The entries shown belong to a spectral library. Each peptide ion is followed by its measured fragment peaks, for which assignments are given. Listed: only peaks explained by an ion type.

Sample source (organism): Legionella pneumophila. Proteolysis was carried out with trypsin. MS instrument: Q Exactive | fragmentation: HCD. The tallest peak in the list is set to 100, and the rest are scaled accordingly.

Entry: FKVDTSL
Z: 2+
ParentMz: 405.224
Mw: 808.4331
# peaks
- 120.08|100% [immonium F]
- 132.10|93% [y1+]
- 189.09|4% [int. TS]
- 201.12|5% [y2-H2O+]
- 219.13|30% [y2+]
- 276.17|17% [b2+]
- 357.23|5% [b3-H2O+]
- 375.24|5% [b3+]
- 403.18|5% [int. VDTS]
- 444.24|5% [int. KVDT]
- 490.27|5% [b4+]
- 591.31|4% [b5+]
- 662.37|4% [y6+]
- 678.35|13% [b6+]
Probability correct: 0.99